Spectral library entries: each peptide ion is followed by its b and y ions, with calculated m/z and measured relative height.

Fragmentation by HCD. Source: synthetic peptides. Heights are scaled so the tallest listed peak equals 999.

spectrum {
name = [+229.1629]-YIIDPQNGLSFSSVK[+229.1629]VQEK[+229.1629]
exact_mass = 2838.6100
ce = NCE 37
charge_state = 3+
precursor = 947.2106
{376.2757, 230} (y1),
{393.2336, 360} (b1),
{505.3183, 110} (y2),
{506.3176, 310} (b2),
{545.3552, 50} (y5^2),
{594.8895, 50} (y6^2),
{619.4017, 200} (b3),
{633.3769, 130} (y3),
{638.4055, 40} (y7^2),
{681.9215, 60} (y8^2),
{732.4453, 120} (y4),
{734.4286, 999} (b4),
{755.4557, 70} (y9^2),
{798.9717, 110} (y10^2),
{855.5137, 30} (y11^2),
{884.0245, 40} (y12^2),
{941.0460, 60} (y13^2),
{959.5400, 40} (b6),
{1053.6016, 500} (y15^2),
{1054.5933, 200} (b15^2),
{1089.7032, 80} (y5),
{1130.6044, 30} (b8),
{1167.6571, 40} (y17^2),
{1362.8357, 40} (y8)
}

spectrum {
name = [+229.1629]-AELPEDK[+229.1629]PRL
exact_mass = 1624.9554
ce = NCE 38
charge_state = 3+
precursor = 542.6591
{301.2073, 40} (b1),
{371.7605, 430} (y4^2),
{385.2558, 60} (y3),
{429.2740, 90} (y5^2),
{430.2499, 150} (b2),
{542.3217, 350} (y7^2),
{543.3340, 999} (b3),
{598.8636, 60} (y8^2),
{621.3607, 180} (b7^2),
{663.3849, 30} (y9^2),
{669.8871, 10} (b8^2),
{742.5137, 20} (y4),
{769.4293, 30} (b5),
{884.4563, 150} (b6),
{1083.6360, 40} (y7)
}

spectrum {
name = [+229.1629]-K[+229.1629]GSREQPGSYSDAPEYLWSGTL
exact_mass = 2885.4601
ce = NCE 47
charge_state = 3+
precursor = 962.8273
{132.1019, 407} (y1),
{233.1496, 333} (y2),
{294.2177, 55} (b1^2),
{322.7284, 19} (b2^2),
{444.2950, 166} (b4^2),
{508.8163, 240} (b5^2),
{572.8456, 148} (b6^2),
{587.4281, 389} (b1),
{621.3719, 55} (b7^2),
{644.4496, 74} (b2),
{649.8827, 55} (b8^2),
{676.3665, 74} (y6),
{693.3987, 166} (b9^2),
{731.4816, 55} (b3),
{774.9304, 74} (b10^2),
{818.4464, 92} (b11^2),
{875.9598, 999} (b12^2),
{887.5827, 55} (b4),
{911.4784, 55} (b13^2),
{1144.6838, 55} (b6)
}

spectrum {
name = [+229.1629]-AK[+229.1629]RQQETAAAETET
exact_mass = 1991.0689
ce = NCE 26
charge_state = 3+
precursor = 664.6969
{120.0655, 184} (y1),
{249.1081, 102} (y2),
{350.1558, 122} (y3),
{479.1984, 20} (y4),
{600.3667, 20} (b6^2),
{650.8905, 20} (b7^2),
{686.4091, 82} (b8^2),
{721.9276, 184} (b9^2),
{757.4462, 326} (b10^2),
{821.9675, 999} (b11^2),
{872.4913, 775} (b12^2),
{937.0126, 591} (b13^2)
}

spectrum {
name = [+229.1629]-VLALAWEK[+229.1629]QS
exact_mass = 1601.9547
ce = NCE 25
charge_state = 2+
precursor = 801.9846
{329.2386, 569} (b1),
{442.3227, 390} (b2),
{513.3598, 430} (b3),
{591.3663, 270} (y3),
{626.4438, 420} (b4),
{685.4340, 490} (b8^2),
{697.4810, 450} (b5),
{720.4089, 230} (y4),
{749.4633, 999} (b9^2),
{883.5603, 130} (b6),
{906.4882, 390} (y5),
{977.5254, 340} (y6),
{1012.6029, 140} (b7),
{1090.6094, 200} (y7),
{1161.6465, 200} (y8),
{1274.7306, 250} (y9)
}

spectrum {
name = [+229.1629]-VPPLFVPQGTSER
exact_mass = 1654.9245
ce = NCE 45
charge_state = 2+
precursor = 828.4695
{175.1190, 659} (y1),
{304.1616, 70} (y2),
{329.2386, 809} (b1),
{339.1643, 50} (y6^2),
{387.6907, 20} (y7^2),
{391.1936, 80} (y3),
{426.2914, 60} (b2),
{492.2412, 70} (y4),
{549.2627, 170} (y5),
{636.4282, 110} (b4),
{677.3213, 70} (y6),
{774.3741, 999} (y7),
{783.4966, 60} (b5),
{873.4424, 180} (y8),
{1020.5109, 230} (y9),
{1133.5950, 110} (y10),
{1230.6477, 180} (y11),
{1327.7004, 210} (y12)
}

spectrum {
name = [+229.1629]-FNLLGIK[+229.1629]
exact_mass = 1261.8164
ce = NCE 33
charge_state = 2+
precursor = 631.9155
{376.2757, 679} (y1),
{377.2386, 519} (b1),
{489.3598, 190} (y2),
{491.2816, 430} (b2),
{546.3813, 999} (y3),
{604.3656, 589} (b3),
{659.4653, 679} (y4),
{717.4497, 539} (b4),
{772.5494, 240} (y5),
{774.4711, 260} (b5),
{886.5923, 330} (y6),
{887.5552, 300} (b6)
}